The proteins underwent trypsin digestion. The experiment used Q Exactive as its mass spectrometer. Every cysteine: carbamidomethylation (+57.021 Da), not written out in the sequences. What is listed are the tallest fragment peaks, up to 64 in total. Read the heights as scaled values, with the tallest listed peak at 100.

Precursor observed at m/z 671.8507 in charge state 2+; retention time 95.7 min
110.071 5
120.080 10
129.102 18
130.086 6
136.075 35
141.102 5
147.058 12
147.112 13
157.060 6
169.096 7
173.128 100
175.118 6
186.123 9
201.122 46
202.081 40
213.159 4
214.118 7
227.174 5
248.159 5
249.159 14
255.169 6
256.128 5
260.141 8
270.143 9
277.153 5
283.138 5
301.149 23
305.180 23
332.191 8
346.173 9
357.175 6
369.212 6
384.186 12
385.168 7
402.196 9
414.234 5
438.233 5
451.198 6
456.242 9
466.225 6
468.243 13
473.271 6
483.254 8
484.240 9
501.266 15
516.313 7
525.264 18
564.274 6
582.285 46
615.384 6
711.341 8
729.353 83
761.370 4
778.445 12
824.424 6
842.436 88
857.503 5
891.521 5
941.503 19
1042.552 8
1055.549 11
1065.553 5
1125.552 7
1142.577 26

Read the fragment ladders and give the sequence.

The neutral mass calculated from the precursor m/z 671.8507 and charge 2+ is 1341.687 Da.

y ions read from the C-terminal end; the starting point is water plus a proton (19.018):
y1 147.112: +128.094 = K
y2 248.159: +101.047 = T
y3 305.180: +57.021 = G
y4 468.243: +163.063 = Y
y5 525.264: +57.021 = G
y6 582.285: +57.021 = G
y7 729.353: +147.068 = F
y8 842.436: +113.083 = L/I
y9 941.503: +99.067 = V
y10 1055.549: +114.046 = N
y11 1142.577: +87.028 = S
From the last y ion up to MH+: 200.12 = a gap that may be L/I + S, or T + V (this step gives no order)

Starting from a proton (1.007), the b series reads from the N-terminus:
b2 201.122: +200.115 = a gap that may be L/I + S, or T + V (this step gives no order)
b4 402.196: +201.074 = a gap that may be N + S (this step gives no order)
b5 501.266: +99.070 = V

From these steps alone: (200.115 Da)SNVLFGGYGTK. L stands for leucine or isoleucine, which have the same mass.

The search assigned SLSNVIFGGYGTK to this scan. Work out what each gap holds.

The gap of 200.115 is SL, calculated 200.116.
The peptide's calculated mass is 1341.693 Da.

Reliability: 0.99
Peaks accounted for: 120.08 Imm-F, 129.10 y1-H2O, 130.09 y1-NH3, 136.08 Imm-Y, 147.11 y1, 173.13 a2, 186.12 int(NV-CO), 201.12 b2, 202.08 int(SN), 213.16 int(VI), 214.12 int(NV), 248.16 y2, 270.14 b3-H2O, 283.14 int(SNV-H2O), 301.15 int(SNV), 305.18 y3, 384.19 b4-H2O, 385.17 b4-NH3, 402.20 b4, 414.23 int(LSNV), 468.24 y4, 473.27 a5, 483.25 b5-H2O, 484.24 b5-NH3, 501.27 b5, 525.26 y5, 564.27 y6-H2O, 582.29 y6, 711.34 y7-H2O, 729.35 y7, 824.42 y8-H2O, 842.44 y8, 941.50 y9, 1055.55 y10, 1125.55 y11-NH3, 1142.58 y11